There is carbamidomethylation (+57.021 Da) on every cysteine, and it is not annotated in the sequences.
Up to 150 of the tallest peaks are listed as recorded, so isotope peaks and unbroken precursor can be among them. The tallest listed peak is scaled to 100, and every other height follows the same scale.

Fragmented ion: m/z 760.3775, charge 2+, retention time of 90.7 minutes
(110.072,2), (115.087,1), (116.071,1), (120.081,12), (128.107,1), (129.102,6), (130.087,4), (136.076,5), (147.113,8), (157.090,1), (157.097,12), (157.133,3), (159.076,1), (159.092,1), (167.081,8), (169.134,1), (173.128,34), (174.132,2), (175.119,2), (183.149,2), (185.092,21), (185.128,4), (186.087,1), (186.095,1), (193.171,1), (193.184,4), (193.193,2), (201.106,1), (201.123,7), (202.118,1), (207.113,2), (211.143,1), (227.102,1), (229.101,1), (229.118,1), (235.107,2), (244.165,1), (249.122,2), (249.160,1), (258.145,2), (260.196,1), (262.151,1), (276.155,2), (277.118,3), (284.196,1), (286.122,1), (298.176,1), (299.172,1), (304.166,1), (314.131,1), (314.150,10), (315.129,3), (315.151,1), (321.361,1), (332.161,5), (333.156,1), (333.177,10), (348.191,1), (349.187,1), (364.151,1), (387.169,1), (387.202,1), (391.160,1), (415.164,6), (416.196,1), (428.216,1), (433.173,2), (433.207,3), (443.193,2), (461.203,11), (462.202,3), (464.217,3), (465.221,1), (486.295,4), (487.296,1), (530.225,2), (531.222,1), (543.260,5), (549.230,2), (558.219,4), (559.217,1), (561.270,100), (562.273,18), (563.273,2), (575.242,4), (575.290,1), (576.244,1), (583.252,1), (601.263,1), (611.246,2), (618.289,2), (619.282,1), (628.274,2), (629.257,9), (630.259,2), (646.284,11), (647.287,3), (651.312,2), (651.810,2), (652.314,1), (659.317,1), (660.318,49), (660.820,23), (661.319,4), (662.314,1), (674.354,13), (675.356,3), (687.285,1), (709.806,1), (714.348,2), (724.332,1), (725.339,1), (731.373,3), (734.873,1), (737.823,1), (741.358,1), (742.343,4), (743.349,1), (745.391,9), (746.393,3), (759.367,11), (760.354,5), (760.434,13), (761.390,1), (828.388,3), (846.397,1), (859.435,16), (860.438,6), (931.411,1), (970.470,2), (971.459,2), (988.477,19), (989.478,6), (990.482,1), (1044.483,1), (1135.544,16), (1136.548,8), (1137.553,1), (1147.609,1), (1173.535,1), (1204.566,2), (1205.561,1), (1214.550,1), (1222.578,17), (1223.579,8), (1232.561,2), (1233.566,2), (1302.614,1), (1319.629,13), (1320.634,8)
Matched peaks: y1 at 147.11, y2 at 276.16, y3 at 333.18, y4 at 464.22, y5 at 561.27, y6 at 674.35, y7 at 745.39, y8 at 859.44, y9 at 988.48, y10 at 1135.54, y11 at 1222.58, y12 at 1319.63, y12++ at 660.32, b2 at 201.12, b3 at 298.18, b8 at 846.40, y1-H2O at 129.10, y1-NH3 at 130.09, y2-H2O at 258.15, y5-H2O at 543.26, y9-H2O at 970.47, y9-NH3 at 971.46, y11-H2O at 1204.57, y12-NH3 at 1302.61, y12-H2O++ at 651.31, y12-NH3++ at 651.81, b8-H2O at 828.39, a2 at 173.13, int PS-CO at 157.10, int AI-CO at 157.13, int PS-H2O at 167.08, int LP-CO at 183.15, int PS at 185.09, int AI at 185.13, int NA at 186.09, int PM-CO at 201.11, int SF-CO at 207.11, int LP at 211.14, int PM at 229.10, int SF at 235.11, int FE-CO at 249.12, int FE at 277.12, int PMG at 286.12, int NAI at 299.17, int PSF-H2O at 314.15, int ENA at 315.13, int PSF at 332.16, int SFE at 364.15, int FEN at 391.16, int PMGE at 415.16, int ENAI at 428.22, int PSFE at 461.20, int PSFEN at 575.24, int PSFENA at 646.28, immonium F at 120.08, a2 iso1 at 174.13, int PS iso1 at 186.10, int PSF-H2O iso1 at 315.15, int PSFE iso1 at 462.20, y4 iso1 at 465.22, y5 iso1 at 562.27, y5 iso2 at 563.27, int PSFEN iso1 at 576.24, int PSFENA iso1 at 647.29, y12-NH3++ iso1 at 652.31, y12++ iso1 at 660.82, y12++ iso2 at 661.32, y6 iso1 at 675.36, y7 iso1 at 746.39, y8 iso1 at 860.44, y9 iso1 at 989.48, y9 iso2 at 990.48, y10 iso1 at 1136.55, y10 iso2 at 1137.55, y11-H2O iso1 at 1205.56, y11 iso1 at 1223.58, y12 iso1 at 1320.63
ID: SLPSFENAIPMGEK (very strong)
Chemical formula: C67H106N16O22S; Calculated monoisotopic mass: 1518.7388 Da; Backbone bonds with an ion: 12 of 13; From protein: Complement factor H (CFH, P08603); Protein's organism: Homo sapiens; Order taken from the database: S1-L2

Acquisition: organism=Homo sapiens. The sample: extract: depleted plasma, basic reversed-phase peptide fraction; fraction: 1. These are HCD spectra.